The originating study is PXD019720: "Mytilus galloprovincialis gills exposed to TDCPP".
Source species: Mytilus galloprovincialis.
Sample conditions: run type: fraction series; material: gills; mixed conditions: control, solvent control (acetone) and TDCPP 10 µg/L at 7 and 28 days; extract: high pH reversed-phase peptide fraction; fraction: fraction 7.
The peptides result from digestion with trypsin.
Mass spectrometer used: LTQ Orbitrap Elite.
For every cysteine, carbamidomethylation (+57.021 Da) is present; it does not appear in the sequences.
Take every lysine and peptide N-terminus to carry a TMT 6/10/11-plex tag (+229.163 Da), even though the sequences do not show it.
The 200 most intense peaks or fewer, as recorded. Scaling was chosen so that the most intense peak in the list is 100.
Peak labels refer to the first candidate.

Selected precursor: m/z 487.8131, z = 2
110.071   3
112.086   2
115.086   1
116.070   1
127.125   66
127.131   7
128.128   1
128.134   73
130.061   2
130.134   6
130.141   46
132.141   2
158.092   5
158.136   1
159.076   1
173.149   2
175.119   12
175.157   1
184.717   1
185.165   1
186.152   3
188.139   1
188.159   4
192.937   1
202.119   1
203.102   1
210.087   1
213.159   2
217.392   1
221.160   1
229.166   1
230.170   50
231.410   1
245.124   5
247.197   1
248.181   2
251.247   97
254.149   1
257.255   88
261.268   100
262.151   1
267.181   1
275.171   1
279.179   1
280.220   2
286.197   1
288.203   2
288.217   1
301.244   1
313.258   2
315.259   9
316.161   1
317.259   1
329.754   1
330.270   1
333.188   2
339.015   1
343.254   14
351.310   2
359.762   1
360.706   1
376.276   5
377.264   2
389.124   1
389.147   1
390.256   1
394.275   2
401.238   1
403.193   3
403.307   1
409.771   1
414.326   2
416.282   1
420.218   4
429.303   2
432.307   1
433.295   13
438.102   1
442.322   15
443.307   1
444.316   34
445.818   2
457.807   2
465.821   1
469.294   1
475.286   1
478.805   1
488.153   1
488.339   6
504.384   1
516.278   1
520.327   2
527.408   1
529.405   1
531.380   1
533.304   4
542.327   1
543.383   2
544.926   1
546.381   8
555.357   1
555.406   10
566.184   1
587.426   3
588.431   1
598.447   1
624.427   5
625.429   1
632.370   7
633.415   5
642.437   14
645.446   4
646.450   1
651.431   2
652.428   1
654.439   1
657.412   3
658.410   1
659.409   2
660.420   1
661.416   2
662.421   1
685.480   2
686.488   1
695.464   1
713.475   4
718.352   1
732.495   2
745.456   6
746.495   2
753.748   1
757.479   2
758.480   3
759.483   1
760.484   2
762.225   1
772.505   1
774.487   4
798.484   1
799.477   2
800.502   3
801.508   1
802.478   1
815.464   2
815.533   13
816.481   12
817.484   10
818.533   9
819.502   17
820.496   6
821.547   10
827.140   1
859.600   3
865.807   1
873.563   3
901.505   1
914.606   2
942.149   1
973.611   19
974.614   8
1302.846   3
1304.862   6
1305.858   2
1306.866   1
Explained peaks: y_1 at 175.12; y_2 at 262.15; y_3 at 333.19; y_4 at 420.22; y_5 at 533.30; y_6 at 632.37; b_1 at 343.25; b_2 at 442.32; b_3 at 555.41; b_4 at 642.44; b_5 at 713.48; b_6 at 800.50; y_1-NH3 at 158.09; y_2-NH3 at 245.12; y_3-NH3 at 316.16; y_4-NH3 at 403.19; y_5-NH3 at 516.28; b_4-H2O at 624.43; b_5-H2O at 695.46; a_1 at 315.26; a_2 at 414.33; a_3 at 527.41; a_5 at 685.48; parent-H2O++ at 478.81; parent at 974.61; R-NH3 immonium at 112.09; cleaved tag at 230.17; reporter at 127.13; reporter at 127.13; reporter at 128.13; reporter at 128.13; reporter at 130.13; reporter at 130.14; b_4-H2O isotope at 625.43; a_5 isotope at 686.49; b_6 isotope at 801.51
Best hit: LVISASR [near certain]
Precursor mass error: -0.7 ppm; Share of listed intensity explained: 39%; Bond coverage: 6 of 6; Neutral mass: 973.612 Da